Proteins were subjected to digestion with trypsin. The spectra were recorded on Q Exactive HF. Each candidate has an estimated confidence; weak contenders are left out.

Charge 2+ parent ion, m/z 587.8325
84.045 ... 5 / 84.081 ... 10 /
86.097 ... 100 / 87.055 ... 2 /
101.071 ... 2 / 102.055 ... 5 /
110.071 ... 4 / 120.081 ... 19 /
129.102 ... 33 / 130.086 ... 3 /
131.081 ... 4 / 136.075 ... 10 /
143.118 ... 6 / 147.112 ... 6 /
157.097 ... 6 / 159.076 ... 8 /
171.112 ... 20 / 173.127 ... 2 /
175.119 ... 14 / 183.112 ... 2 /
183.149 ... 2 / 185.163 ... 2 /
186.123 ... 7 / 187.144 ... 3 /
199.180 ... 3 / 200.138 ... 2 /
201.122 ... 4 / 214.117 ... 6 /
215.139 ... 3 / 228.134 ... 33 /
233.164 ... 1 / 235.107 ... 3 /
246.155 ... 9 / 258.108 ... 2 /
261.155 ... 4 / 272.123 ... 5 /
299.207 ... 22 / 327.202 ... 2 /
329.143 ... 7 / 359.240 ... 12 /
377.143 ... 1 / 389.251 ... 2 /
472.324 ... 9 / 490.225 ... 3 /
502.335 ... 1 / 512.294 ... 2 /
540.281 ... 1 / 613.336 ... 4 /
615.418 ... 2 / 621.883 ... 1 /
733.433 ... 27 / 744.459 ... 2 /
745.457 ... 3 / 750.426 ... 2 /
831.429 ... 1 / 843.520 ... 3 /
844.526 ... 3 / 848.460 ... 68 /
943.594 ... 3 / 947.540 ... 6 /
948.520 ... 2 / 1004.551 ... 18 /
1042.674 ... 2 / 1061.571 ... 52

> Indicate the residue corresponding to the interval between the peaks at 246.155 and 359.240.
A difference of 113.085 is observed; it matches leucine or isoleucine (L/I), residue mass 113.084.

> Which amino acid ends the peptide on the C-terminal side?
Arginine [R].

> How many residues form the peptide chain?
The peptide is 11 residues long.

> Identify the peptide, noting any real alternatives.
IGGVDFNILAR
Est. probability: 0.99

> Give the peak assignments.
86.097: immonium L/I; 87.055: immonium N; 120.081: immonium F; 129.102: internal GV-CO; 143.118: a(2); 157.097: internal GV; 171.112: b(2); 175.119: y(1); 200.138: a(3); 214.117: internal GGV; 228.134: b(3); 246.155: y(2); 272.123: internal GVD; 299.207: a(4); 327.202: b(4); 329.143: internal GGVD; 359.240: y(3); 377.143: internal DFN; 472.324: y(4); 490.225: internal DFNI; 733.433: y(6); 831.429: y(7)-NH3; 848.460: y(7); 1004.551: y(9); 1061.571: y(10)
Further peaks fit a co-eluting peptide: TGTGEAAEVVVELIKNK [z=3] - 147.112: y(1); 159.076: b(2); 261.155: y(2); 389.251: y(3); 502.335: y(4); 615.418: y(5); 744.459: y(6)